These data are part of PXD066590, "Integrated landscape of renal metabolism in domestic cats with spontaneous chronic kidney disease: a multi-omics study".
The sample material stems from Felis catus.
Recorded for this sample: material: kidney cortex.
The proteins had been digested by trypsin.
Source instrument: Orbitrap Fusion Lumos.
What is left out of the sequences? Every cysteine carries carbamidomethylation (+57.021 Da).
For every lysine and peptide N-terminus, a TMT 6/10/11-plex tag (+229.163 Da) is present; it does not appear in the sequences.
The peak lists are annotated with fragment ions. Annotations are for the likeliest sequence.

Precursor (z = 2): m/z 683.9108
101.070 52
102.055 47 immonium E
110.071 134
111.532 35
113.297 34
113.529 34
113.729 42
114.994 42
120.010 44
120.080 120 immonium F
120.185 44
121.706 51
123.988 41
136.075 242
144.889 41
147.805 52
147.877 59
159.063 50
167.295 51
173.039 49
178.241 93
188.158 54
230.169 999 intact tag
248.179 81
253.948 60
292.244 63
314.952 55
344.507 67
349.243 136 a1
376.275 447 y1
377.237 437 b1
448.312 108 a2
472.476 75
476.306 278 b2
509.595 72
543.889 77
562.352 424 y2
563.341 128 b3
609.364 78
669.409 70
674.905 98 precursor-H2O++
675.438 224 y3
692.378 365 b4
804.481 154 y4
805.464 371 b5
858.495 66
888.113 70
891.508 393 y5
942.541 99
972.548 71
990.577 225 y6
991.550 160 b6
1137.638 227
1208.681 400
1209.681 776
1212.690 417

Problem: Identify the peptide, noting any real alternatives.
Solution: FVSELWK - 99%